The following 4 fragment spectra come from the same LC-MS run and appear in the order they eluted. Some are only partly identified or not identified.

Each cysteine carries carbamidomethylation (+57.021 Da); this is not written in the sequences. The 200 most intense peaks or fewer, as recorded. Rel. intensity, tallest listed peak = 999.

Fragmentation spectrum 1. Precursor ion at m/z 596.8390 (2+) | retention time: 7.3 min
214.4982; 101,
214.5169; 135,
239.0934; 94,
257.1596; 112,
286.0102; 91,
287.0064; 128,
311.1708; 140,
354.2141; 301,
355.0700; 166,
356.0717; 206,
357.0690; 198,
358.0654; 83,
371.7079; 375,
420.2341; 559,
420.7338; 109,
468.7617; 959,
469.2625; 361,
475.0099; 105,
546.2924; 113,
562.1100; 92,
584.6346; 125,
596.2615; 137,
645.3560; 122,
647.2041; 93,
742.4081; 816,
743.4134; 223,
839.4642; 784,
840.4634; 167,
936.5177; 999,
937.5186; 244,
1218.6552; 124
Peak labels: 645.3560 [y6], 742.4081 [y7 +P], 371.7079 [y7++], 839.4642 [y8 +P], 420.2341 [y8++], 936.5177 [y9 +P], 468.7617 [y9++], 257.1596 [b3 +AGK], 354.2141 [b4 +P], 420.7338 [y8++ M+1], 469.2625 [y9++ M+1], 743.4134 [y7 M+1], 840.4634 [y8 M+1], 937.5186 [y9 M+1]
Candidates:
  AGKPPPPGK(+72.02)SGK (30%)

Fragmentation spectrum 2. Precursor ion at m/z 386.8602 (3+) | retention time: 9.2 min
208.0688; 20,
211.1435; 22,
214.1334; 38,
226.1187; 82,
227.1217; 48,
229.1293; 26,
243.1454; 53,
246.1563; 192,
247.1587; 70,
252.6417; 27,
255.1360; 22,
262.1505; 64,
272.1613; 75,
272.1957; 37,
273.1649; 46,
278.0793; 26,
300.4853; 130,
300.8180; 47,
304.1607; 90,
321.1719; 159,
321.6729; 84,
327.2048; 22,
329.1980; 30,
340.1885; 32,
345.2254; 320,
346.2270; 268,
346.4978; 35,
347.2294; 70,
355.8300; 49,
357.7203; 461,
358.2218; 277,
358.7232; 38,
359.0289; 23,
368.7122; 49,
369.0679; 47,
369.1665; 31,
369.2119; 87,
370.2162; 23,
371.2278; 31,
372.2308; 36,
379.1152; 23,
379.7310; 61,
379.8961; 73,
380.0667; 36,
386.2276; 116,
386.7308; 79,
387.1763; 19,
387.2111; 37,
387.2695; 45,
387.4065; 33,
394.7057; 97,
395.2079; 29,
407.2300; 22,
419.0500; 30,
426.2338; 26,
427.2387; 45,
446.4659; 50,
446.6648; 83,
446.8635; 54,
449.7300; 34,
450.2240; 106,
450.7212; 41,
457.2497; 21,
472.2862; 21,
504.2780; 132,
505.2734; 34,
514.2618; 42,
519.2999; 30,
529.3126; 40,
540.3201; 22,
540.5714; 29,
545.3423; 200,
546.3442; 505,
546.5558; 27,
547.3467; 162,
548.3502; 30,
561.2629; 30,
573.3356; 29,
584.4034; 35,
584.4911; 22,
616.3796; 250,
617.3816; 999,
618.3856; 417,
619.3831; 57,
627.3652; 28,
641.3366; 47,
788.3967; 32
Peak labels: 304.1607 [y2 +ER], 504.2780 [y3 +K(+72.02)], 252.6417 [y3++], 641.3366 [y4 +H], 321.1719 [y4++], 788.3967 [y5 +F], 394.7057 [y5++], 449.7300 [y6-H2O++], 450.2240 [y6-NH3++], 321.6729 [y4++ M+1], 395.2079 [y5++ M+1], 450.7212 [y6-NH3++ M+1]
Candidates:
  NQQFHK(+72.02)ER (35%)

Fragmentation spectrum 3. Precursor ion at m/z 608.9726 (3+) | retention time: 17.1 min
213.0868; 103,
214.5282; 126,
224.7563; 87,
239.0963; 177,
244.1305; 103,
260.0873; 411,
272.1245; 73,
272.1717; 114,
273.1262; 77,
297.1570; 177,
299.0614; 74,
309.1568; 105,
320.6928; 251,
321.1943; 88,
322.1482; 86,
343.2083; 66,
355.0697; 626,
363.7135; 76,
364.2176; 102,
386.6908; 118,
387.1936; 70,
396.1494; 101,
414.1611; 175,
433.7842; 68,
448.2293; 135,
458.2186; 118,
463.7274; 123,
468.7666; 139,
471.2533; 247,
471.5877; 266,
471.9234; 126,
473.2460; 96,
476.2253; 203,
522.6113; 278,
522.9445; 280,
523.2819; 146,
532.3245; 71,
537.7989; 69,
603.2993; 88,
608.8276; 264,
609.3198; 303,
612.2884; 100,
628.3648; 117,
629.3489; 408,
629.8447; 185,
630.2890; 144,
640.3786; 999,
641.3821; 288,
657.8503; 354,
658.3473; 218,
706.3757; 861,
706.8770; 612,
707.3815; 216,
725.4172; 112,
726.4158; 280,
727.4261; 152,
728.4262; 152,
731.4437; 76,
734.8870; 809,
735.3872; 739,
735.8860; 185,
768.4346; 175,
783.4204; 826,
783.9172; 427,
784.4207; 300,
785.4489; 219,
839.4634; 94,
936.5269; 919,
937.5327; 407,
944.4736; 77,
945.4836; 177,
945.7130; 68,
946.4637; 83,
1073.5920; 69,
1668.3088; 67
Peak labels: 272.1717 [y2 +PR], 343.2083 [y3 +A], 640.3786 [y5 +PK(+72.02)], 320.6928 [y5++], 768.4346 [y6 +Q], 936.5269 [y8 +PA], 468.7666 [y8++], 1073.5920 [y9 +H], 657.8503 [y12++ +GPS], 706.3757 [y13++ +P], 734.8870 [y14++ +G], 783.4204 [y15++ +P], 522.6113 [y15+++], 260.0873 [b3 +SGD], 414.1611 [b5 +PG], 396.1494 [b5-H2O], 603.2993 [prec-NH3+++], 213.0868 [internal-DP], 297.1570 [internal-PAQ], 309.1568 [internal-PGPG], 322.1482 [internal-PSH], 476.2253 [internal-PGPSH], 321.1943 [y5++ M+1], 522.9445 [y15+++ M+1], 523.2819 [y15+++ M+2], 641.3821 [y5 M+1], 658.3473 [y12++ M+1], 706.8770 [y13++ M+1], 707.3815 [y13++ M+2], 735.3872 [y14++ M+1], 735.8860 [y14++ M+2], 783.9172 [y15++ M+1], 784.4207 [y15++ M+2], 937.5327 [y8 M+1]
Candidates:
  SGDPGPGPSHPAQPK(+72.02)APR (70%)

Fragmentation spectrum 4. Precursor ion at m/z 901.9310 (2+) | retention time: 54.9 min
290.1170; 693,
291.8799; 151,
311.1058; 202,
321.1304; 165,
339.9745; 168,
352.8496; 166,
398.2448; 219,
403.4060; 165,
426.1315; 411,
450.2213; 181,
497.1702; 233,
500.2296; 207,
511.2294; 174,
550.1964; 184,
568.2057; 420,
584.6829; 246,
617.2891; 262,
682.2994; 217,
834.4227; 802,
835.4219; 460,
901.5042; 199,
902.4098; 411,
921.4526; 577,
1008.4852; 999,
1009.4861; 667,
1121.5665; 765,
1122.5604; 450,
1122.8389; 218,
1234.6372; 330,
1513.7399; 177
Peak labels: 450.2213 [y4], 834.4227 [y7 +PSK(+72.02)], 921.4526 [y8 +S], 1008.4852 [y9 +S], 1121.5665 [y10 +I], 1234.6372 [y11 +I], 290.1170 [b3 +AAM(+15.99)], 568.2057 [b5 +YD], 550.1964 [b5-H2O], 617.2891 [b6-CH4SO], 311.1058 [internal-M(+15.99)Y], 426.1315 [internal-M(+15.99)YD], 497.1702 [internal-AM(+15.99)YD], 835.4219 [y7 M+1], 1009.4861 [y9 M+1], 1122.5604 [y10 M+1]
Candidates:
  AAM(+15.99)YDIISSPSK(+72.02)DSTK with an M+1 precursor (40%)

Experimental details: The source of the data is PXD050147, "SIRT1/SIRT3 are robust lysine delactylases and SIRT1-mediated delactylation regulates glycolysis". The sample was obtained from Homo sapiens. The study asks whether the sirtuins SIRT1 and SIRT3 remove lysine lactylation (Kla) and which proteins they target. Proteins from wild-type, SIRT1 knockout and SIRT3 knockout HepG2 cells were digested, and lactylated or acetylated peptides were enriched with pan-specific antibodies and quantified. HepG2 cell lysates were digested in solution with trypsin. Peptides were enriched with pan anti-Kla or pan anti-Kac antibody beads in NETN buffer, eluted with 0.1% TFA, and analysed label-free on a Q Exactive HF. Recorded for this sample: strain: HepG2; material: cells; health: hepatoblastoma; genotype: SIRT1 knockout; extract: lysine lactylation peptide enrichment (pan anti-Kla). Proteolysis: trypsin. Instrument: Q Exactive HF, HCD.